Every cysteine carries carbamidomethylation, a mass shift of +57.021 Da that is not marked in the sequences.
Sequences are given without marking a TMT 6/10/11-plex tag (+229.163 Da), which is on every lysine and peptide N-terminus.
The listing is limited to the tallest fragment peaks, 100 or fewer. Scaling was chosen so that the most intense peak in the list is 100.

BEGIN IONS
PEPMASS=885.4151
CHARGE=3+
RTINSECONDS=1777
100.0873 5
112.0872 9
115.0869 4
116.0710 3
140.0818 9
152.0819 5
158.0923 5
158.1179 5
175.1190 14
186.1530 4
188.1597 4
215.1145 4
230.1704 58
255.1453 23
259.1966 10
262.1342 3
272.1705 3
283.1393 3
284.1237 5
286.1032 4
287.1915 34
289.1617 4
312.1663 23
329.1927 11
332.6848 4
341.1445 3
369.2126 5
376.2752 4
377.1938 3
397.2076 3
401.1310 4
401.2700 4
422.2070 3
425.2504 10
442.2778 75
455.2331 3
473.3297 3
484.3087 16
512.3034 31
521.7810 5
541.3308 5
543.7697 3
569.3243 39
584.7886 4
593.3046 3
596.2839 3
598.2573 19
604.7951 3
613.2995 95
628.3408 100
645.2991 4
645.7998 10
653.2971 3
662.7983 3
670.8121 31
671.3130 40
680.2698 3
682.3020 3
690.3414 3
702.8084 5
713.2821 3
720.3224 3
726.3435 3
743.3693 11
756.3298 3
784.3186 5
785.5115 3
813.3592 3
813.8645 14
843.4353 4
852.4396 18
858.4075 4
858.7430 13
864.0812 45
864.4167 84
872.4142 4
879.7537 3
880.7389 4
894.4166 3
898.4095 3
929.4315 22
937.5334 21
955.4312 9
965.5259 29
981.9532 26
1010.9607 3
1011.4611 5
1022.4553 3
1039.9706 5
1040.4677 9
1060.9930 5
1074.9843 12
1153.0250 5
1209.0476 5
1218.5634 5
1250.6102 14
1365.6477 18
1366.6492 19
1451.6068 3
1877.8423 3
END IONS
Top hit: GPQGP[Oxidation]P[Oxidation]GLP[Oxidation]GDDGM[Oxidation]RGEDGEIGPR
Posterior probability: 0.75
Observed mass: 2653.223 Da
Explained peaks:
175.1190: y1
272.1705: y2
329.1927: y3
442.2778: y4
628.3408: y6
743.3693: y7
872.4142: y8
929.4315: y9
645.2991: y12++
702.8084: y13++
287.1915: b1
512.3034: b3
569.3243: b4
852.4396: b7
965.5259: b8
1250.6102: b11
1365.6477: b12
158.0923: y1-NH3
255.1453: y2-NH3
312.1663: y3-NH3
425.2504: y4-NH3
726.3435: y7-NH3
613.2995: y12-CH4SO++
670.8121: y13-CH4SO++
259.1966: a1
484.3087: a3
541.3308: a4
937.5334: a8
864.0812: prec-CH4SO+++
283.1393: internal PQG
284.1237: internal GP[Oxidation]P[Oxidation]
286.1032: internal P[Oxidation]GD
341.1445: internal GP[Oxidation]P[Oxidation]G
397.2076: internal P[Oxidation]P[Oxidation]GL
401.1310: internal P[Oxidation]GDD
112.0872: imm. R-NH3
230.1704: cleaved tag
671.3130: y13-CH4SO++ isotope
864.4167: prec-CH4SO+++ isotope
1366.6492: b12 isotope

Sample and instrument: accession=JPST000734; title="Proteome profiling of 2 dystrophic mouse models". Sample species: Mus musculus. The sample: strain: C57BL/6 background; material: tibialis anterior muscle; health: mixed: healthy and Duchenne muscular dystrophy models; time: 16 weeks of age; multiplexed genotypes: wild type, mdx, mdx52 (3 mice each); fraction: IEF fraction 19. Digestion of the proteins employed trypsin. The fragmentation method was HCD, and the measurements were made on Q Exactive.